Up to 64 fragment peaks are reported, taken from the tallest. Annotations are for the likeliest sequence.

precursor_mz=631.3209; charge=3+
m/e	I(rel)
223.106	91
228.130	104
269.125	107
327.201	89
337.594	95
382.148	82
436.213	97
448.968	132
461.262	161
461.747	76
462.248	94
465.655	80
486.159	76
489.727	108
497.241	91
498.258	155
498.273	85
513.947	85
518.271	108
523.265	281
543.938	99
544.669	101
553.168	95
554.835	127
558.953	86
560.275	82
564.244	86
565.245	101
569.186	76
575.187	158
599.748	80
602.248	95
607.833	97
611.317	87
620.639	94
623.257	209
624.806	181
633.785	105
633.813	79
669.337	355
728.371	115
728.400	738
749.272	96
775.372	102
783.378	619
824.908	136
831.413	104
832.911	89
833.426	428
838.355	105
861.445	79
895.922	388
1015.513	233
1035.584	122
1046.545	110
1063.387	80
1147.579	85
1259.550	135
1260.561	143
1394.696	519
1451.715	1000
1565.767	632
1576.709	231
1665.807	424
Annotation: [(1451.715, "y16"), (728.400, "y8"), (1565.767, "y17"), (783.378, "y17++"), (1394.696, "y15"), (669.337, "y14++"), (624.806, "y13-H2O++"), (1035.584, "y11"), (518.271, "y6"), (228.130, "b2"), (327.201, "b3"), (832.911, "y18++"), (498.273, "b5"), (633.813, "y13++"), (461.747, "y10++")]
Best hit: LNVNGGAC[Carbamidomethyl]ALGHPIGASGAR
Estimated confidence: 0.99
Modifications: carbamidomethylation on C8 | Calculated monoisotopic mass: 1890.9483 Da | Precursor error: -3.9 ppm | Intensity explained: 42% | Cleavages seen: 10 of 19 | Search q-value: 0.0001 | Protein: Acetyl-CoA acetyltransferase (CCNA_00938, A0A0H3C4Z7) | Observed mass: 1890.941 Da

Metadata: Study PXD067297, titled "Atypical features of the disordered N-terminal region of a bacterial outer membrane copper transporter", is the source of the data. In terms of species, the sample is from Caulobacter vibrioides NA1000. The sample: strain: NA1000; medium: PYE. Proteins were cut into peptides with trypsin. The data come from timsTOF Pro.